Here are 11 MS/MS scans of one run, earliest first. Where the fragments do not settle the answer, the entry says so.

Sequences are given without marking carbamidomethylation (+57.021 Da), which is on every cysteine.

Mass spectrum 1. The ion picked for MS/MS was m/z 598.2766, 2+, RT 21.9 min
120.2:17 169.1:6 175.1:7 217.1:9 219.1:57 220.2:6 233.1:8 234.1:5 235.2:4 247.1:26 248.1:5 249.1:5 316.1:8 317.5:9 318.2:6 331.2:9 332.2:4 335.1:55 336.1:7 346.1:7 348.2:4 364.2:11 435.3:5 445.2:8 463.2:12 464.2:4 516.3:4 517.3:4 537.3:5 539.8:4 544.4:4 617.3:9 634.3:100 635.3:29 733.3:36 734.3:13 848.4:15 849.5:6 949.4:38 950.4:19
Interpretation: VFTDVPSDCR
How sure: confident
Other possibilities: -
Modifications: only the fixed ones | Formula: C50H78N14O18S | Calculated monoisotopic mass: 1194.5339 Da | Explained intensity: 83% | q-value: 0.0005
Ions assigned: y1 (175.1), y2 (335.1), y4 (537.3), y5 (634.3), y5++ (317.5), y6 (733.3), y7 (848.4), y8 (949.4), b2 (247.1), b3 (348.2), b4 (463.2), y5-NH3 (617.3), y9-H2O++ (539.8), b3-NH3 (331.2), b4-H2O (445.2), b5-H2O (544.4), a2 (219.1), a4 (435.3), immonium F (120.2), b4 iso1 (464.2), y5 iso1 (635.3), y6 iso1 (734.3), y7 iso1 (849.5), y8 iso1 (950.4)

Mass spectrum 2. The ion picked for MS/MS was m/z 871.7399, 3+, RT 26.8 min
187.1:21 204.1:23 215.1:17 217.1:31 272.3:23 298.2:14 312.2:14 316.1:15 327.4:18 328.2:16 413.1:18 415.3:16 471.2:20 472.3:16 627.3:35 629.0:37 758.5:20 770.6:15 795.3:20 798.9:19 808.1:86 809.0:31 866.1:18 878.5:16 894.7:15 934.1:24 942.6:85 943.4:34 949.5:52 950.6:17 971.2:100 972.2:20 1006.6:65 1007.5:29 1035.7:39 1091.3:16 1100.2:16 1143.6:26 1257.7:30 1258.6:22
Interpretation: VDLSEEGPGDGGQDGGHGPGPAGVGAAPR
How sure: confident
Other possibilities: -
Modifications: none | Formula: C107H165N35O42 | Calculated monoisotopic mass: 2612.1851 Da | Explained intensity: 67% | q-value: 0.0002
Ions assigned: y2 (272.3), y5 (471.2), y7 (627.3), y11 (949.5), y12 (1006.6), y19++ (808.1), y22++ (942.6), y23++ (971.2), y24++ (1035.7), y25++ (1100.2), b2 (215.1), b4 (415.3), y18-H2O++ (770.6), y19-H2O++ (798.9), a2 (187.1), y22+++ or y15++ (629.0), y9 or b17-H2O++ (795.3), y13 or y26++ (1143.6), y15 or y28++ (1257.7), y11 iso1 (950.6), y12 iso1 (1007.5)

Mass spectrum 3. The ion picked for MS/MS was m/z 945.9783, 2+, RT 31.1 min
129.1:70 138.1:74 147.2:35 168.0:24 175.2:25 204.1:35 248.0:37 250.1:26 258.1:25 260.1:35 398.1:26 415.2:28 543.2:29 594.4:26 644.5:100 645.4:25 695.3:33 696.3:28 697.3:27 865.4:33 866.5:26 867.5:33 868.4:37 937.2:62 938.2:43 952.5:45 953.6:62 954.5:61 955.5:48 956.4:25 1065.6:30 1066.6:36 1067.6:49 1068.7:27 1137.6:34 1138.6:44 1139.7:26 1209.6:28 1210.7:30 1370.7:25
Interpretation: KPSDDGKEFEQIEQLK
How sure: tentative
Other possibilities: -
Ions assigned: y1 (147.2), y2 (260.1), b5 (543.2), y1-H2O (129.1), precursor-H2O++ (937.2)

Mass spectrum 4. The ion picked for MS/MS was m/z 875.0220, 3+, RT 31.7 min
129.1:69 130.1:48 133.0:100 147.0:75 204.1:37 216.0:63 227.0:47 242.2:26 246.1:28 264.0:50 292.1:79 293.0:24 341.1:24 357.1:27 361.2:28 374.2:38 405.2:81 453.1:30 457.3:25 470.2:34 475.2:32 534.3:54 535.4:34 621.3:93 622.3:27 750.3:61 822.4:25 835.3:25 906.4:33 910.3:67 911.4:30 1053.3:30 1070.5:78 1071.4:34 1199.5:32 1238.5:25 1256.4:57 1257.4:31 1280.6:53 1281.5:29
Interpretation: CMLKPEFTCAEGECCESCQVK
How sure: confident
Other possibilities: -
Modifications: only the fixed ones | Formula: C104H167N29O38S6 | Calculated monoisotopic mass: 2622.0351 Da | Explained intensity: 67% | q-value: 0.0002
Ions assigned: y1 (147.0), y2 (246.1), y3 (374.2), y4 (534.3), y5 (621.3), y6 (750.3), y7 (910.3), y8 (1070.5), y9 (1199.5), y10 (1256.4), b2 (292.1), b3 (405.2), b7 (906.4), b10 (1238.5), y1-H2O (129.1), y3-NH3 (357.1), y8-NH3 (1053.3), a1 (133.0), a2 (264.0), y5 iso1 (622.3), y7 iso1 (911.4), y8 iso1 (1071.4), y10 iso1 (1257.4)

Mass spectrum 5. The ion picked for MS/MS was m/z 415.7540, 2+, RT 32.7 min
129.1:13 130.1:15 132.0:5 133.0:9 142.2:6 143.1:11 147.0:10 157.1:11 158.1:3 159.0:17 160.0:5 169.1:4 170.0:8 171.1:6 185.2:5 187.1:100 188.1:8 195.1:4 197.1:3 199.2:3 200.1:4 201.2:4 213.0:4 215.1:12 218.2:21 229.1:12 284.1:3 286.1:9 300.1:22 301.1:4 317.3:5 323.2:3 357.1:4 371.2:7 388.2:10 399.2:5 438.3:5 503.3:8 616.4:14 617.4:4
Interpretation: TLLDAVAK
How sure: confident
Other possibilities: -
Modifications: none | Formula: C37H67N9O12 | Calculated monoisotopic mass: 829.4909 Da | Explained intensity: 61% | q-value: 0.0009
Ions assigned: y1 (147.0), y2 (218.2), y3 (317.3), y4 (388.2), y5 (503.3), y6 (616.4), b2 (215.1), y1-H2O (129.1), y1-NH3 (130.1), y2-H2O (200.1), y4-NH3 (371.2), b2-H2O (197.1), a2 (187.1), a3 or y3-NH3 (300.1), y6 iso1 (617.4)

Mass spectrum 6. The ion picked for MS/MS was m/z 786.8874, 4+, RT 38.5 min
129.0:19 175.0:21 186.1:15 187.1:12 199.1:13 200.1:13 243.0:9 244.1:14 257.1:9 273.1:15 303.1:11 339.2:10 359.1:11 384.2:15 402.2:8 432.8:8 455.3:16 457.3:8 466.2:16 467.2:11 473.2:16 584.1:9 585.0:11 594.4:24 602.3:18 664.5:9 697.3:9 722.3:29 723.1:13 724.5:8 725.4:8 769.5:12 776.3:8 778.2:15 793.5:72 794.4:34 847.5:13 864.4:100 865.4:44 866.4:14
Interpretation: ESGQAEPLQKEELQSGVDAGNIAAQQYQR
How sure: fairly confident
Other possibilities: -
Modifications: none | Formula: C131H210N40O50 | Calculated monoisotopic mass: 3143.5119 Da | Explained intensity: 64% | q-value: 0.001
Ions assigned: y1 (175.0), y2 (303.1), y3 (466.2), y4 (594.4), y5 (722.3), y6 (793.5), y7 (864.4), y7++ (432.8), b4 (402.2), b5 (473.2), b6 (602.3), b2-H2O (199.1), b4-H2O (384.2), b5-H2O (455.3), b16-H2O++ or y7-NH3 (847.5), y6 iso1 (794.4), y7 iso1 (865.4)

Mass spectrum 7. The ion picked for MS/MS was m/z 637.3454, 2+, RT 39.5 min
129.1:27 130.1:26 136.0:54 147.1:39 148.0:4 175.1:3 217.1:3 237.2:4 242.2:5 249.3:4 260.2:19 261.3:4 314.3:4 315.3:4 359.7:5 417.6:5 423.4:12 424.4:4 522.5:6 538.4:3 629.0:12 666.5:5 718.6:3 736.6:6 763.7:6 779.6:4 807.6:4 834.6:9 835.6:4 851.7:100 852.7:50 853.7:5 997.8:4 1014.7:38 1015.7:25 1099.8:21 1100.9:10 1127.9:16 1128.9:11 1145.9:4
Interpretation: RTYTLTDYLK
How sure: confident
Other possibilities: -
Modifications: none | Formula: C58H92N14O18 | Calculated monoisotopic mass: 1272.6714 Da | Explained intensity: 78% | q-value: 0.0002
Ions assigned: y1 (147.1), y2 (260.2), y3 (423.4), y4 (538.4), b4 (522.5), b6 (736.6), b7 (851.7), b8 (1014.7), b9 (1127.9), b6-H2O (718.6), b7-NH3 (834.6), b8-NH3 (997.8), a1 or y1-H2O (129.1), y9-H2O or a9 (1099.8), immonium Y (136.0), y3 iso1 (424.4), b7 iso1 (852.7), b8 iso1 (1015.7), b9 iso1 (1128.9)

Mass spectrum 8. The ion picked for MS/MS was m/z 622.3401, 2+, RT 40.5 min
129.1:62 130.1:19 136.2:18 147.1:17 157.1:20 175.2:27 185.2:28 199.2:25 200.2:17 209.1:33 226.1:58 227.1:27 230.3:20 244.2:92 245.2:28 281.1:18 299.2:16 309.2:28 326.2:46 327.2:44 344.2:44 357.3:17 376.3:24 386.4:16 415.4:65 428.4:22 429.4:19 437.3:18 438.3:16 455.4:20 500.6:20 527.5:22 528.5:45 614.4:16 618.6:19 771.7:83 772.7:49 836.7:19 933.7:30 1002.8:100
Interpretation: ENTQPFVALPK
How sure: confident
Other possibilities: -
Modifications: none | Formula: C57H90N14O17 | Calculated monoisotopic mass: 1242.6608 Da | Explained intensity: 34% | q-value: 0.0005
Ions assigned: y3 (357.3), y4 (428.4), y5 (527.5), y7 (771.7), y7++ (386.4), y1-H2O (129.1), b4-H2O (455.4), b2-H2O or y2-H2O (226.1), b2 or y2 (244.2), y7 iso1 (772.7)

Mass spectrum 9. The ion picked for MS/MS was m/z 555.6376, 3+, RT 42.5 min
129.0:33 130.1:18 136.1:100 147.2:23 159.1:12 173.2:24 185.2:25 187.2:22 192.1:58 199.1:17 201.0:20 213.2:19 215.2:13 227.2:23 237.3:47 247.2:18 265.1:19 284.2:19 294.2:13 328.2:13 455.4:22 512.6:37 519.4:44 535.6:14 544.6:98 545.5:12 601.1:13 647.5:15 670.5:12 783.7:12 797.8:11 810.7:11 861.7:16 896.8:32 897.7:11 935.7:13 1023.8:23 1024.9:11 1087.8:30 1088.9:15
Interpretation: YTISIPETLKPQM(ox)K
How sure: confident
Other possibilities: -
Modifications: oxidation on M13 | Formula: C75H125N17O23S | Calculated monoisotopic mass: 1663.8855 Da | Explained intensity: 47% | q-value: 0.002
Ions assigned: y1 (147.2), y2 (294.2), y4 (519.4), y5 (647.5), y7 (861.7), y9 (1087.8), y9++ (544.6), y10++ (601.1), b2 (265.1), y9-H2O++ (535.6), b2-H2O (247.2), a2 (237.3), immonium Y (136.1), y9 iso1 (1088.9)

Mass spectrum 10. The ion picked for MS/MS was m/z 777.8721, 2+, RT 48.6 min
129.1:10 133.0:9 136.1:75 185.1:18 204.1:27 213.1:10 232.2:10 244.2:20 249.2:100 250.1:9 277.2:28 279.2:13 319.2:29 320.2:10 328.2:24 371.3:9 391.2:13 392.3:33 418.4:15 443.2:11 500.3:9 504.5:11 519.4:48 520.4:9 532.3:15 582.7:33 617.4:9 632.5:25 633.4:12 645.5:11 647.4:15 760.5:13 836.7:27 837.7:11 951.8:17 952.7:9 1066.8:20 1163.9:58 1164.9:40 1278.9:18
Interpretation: LYDPDDGFITVDGK
How sure: confident
Other possibilities: -
Modifications: none | Formula: C70H103N15O25 | Calculated monoisotopic mass: 1553.7250 Da | Explained intensity: 73% | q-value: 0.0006
Ions assigned: y2 (204.1), y3 (319.2), y4 (418.4), y5 (519.4), y6 (632.5), y8 (836.7), y9 (951.8), y10 (1066.8), y11 (1163.9), y11++ (582.7), y12 (1278.9), b2 (277.2), b3 (392.3), y1-H2O (129.1), a2 (249.2), immonium Y (136.1), y5 iso1 (520.4), y6 iso1 (633.4), y8 iso1 (837.7), y9 iso1 (952.7), y11 iso1 (1164.9)

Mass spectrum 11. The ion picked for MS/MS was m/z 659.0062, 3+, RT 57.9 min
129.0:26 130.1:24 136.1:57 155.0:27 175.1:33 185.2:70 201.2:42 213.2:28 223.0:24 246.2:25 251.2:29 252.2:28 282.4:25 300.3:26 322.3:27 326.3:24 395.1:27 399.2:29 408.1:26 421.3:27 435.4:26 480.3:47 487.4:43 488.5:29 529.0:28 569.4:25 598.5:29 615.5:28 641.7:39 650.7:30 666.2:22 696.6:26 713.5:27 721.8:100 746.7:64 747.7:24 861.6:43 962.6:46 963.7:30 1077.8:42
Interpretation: VLSYAPGPLDTDMQQIAR
How sure: confident
Other possibilities: -
Modifications: none | Formula: C86H139N23O28S | Calculated monoisotopic mass: 1973.9881 Da | Explained intensity: 54% | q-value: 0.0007
Ions assigned: y1 (175.1), y2 (246.2), y4 (487.4), y5 (615.5), y6 (746.7), y7 (861.6), y8 (962.6), y9 (1077.8), y13++ (721.8), b2 (213.2), b3 (300.3), y5-NH3 (598.5), b3-H2O (282.4), a2 (185.2), a4 (435.4), immonium Y (136.1), y6 iso1 (747.7), y8 iso1 (963.7)

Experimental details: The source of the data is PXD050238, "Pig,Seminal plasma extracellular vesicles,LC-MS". The sample was taken from Sus scrofa domesticus. Conditions of this sample: strain: Yorkshire; material: seminal plasma extracellular vesicles; extract: ultracentrifugation-isolated vesicles, urea lysis, FASP trypsin digest. enzyme=trypsin. MS instrument: Orbitrap Fusion | fragmentation: HCD. Fragment m/z values are accurate only to about 0.5.